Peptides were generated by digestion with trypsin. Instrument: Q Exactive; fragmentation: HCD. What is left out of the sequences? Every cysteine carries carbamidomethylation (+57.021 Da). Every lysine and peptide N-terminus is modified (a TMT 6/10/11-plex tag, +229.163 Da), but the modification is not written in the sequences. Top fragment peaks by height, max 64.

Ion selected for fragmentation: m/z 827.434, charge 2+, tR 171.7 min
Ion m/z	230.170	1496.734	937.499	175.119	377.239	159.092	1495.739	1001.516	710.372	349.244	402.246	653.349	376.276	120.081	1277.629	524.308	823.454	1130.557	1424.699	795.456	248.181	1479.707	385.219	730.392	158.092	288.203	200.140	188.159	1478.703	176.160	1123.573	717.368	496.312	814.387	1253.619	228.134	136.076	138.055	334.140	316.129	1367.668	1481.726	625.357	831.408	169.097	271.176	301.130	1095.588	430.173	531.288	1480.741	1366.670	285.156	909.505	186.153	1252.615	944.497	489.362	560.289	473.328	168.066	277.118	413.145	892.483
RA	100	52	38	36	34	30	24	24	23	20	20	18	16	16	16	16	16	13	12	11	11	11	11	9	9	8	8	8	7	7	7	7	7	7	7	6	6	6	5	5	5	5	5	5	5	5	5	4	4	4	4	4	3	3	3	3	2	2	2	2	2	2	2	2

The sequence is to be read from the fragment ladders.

The precursor at m/z 827.434, charge 2+, has a neutral mass of 1652.853 Da.

The y series goes from the C-terminus, and its starting value is water plus a proton (19.018):
y1 175.119: +156.101 = R
y2 288.203: +113.084 = L/I
y3 402.246: +114.043 = N
y4 531.288: +129.042 = E
y5 717.368: +186.080 = W
y6 831.408: +114.040 = N
y7 944.497: +113.089 = L/I
y8 1001.516: +57.019 = G
y9 1130.557: +129.041 = E
y10 1277.629: +147.072 = F
Spacing between the final y ion and MH+: 376.23 = F with the terminal +229.16

Take a proton (1.007) as the start and read the b series from the N-terminus:
b1 377.239: +376.232 = F with the terminal +229.16
b2 524.308: +147.069 = F
b3 653.349: +129.041 = E
b4 710.372: +57.023 = G
b5 823.454: +113.082 = L/I
b6 937.499: +114.045 = N
b7 1123.573: +186.074 = W
b8 1252.615: +129.042 = E
b9 1366.670: +114.055 = N
Subtract the last b ion from the whole peptide (MH+, less water): 269.18 = a mass that would fit L/I + R

The peptide comes out as FFEGLNWENIR, calculated mass 1652.851 Da. The mass differences alone cannot distinguish L from I.

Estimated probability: 99%
Annotation: imm(F) at 120.081, y1-NH3 at 158.092, imm(W) at 159.092, y1 at 175.119, LN-CO internal at 200.140, LN internal at 228.134, whole tag at 230.170, y2-NH3 at 271.176, FE internal at 277.118, GLN internal at 285.156, y2 at 288.203, NW internal at 301.130, WE internal at 316.129, FEG internal at 334.140, a1 at 349.244, b1 at 377.239, y3-NH3 at 385.219, y3 at 402.246, NWE internal at 430.173, a2 at 496.312, b2 at 524.308, y4 at 531.288, a3 at 625.357, b3 at 653.349, b4 at 710.372, y5 at 717.368, a5 at 795.456, y6-NH3 at 814.387, b5 at 823.454, y6 at 831.408, a6 at 909.505, b6 at 937.499, y7 at 944.497, y8 at 1001.516, a7 at 1095.588, b7 at 1123.573, y9 at 1130.557, b8 at 1252.615, y10 at 1277.629, b9 at 1366.670, b9 isotope at 1367.668